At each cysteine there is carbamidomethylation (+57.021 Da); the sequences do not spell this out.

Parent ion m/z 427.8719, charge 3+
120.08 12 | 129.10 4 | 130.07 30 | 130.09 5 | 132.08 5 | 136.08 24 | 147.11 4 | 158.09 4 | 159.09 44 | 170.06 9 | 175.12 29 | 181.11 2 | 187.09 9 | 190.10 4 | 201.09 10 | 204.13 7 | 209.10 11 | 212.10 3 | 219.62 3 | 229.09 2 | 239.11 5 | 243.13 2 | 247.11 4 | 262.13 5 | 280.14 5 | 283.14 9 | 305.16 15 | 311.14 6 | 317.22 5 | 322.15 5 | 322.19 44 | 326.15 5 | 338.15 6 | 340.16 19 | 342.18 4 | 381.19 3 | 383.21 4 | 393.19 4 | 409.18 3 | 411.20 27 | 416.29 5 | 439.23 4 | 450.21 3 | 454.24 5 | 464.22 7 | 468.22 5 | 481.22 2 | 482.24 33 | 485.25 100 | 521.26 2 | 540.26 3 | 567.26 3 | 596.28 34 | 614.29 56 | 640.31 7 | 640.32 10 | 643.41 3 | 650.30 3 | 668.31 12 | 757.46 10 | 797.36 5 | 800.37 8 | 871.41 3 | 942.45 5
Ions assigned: imm F 120.08, imm Y 136.08, y1-NH3 158.09, imm W 159.09, y1 175.12, int HA-CO 181.11, int HA 209.10, int TH 239.11, y3²⁺ 243.13, int HAA 280.14, y2-NH3 305.16, b3-H2O 322.15, y2 322.19, b3 340.16, int THAA 381.19, a4 383.21, b4-H2O 393.19, b4 411.20, a5 454.24, b5-H2O 464.22, y3-NH3 468.22, b5 482.24, y3 485.25, y8²⁺ 540.26, y4-H2O 596.28, y4 614.29, a6 640.32, b6-H2O 650.30, b6 668.31, b7 797.36, y5 800.37, y6 871.41, y7 942.45
Best hit: TTHAAWEYFR
Conf.: 99%
Mods: none
Theoretical neutral mass: 1280.5938 Da
Precursor error: +0.0 ppm
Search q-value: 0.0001
Precursor neutral mass: 1280.594 Da
Order taken from the database: none

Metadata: Species listed for the study: Spodoptera frugiperda and Trichoplusia ni. The digest was prepared with trypsin. These are deconvoluted peaks, so an ion of higher charge, the precursor included, can appear at its 1+ m/z.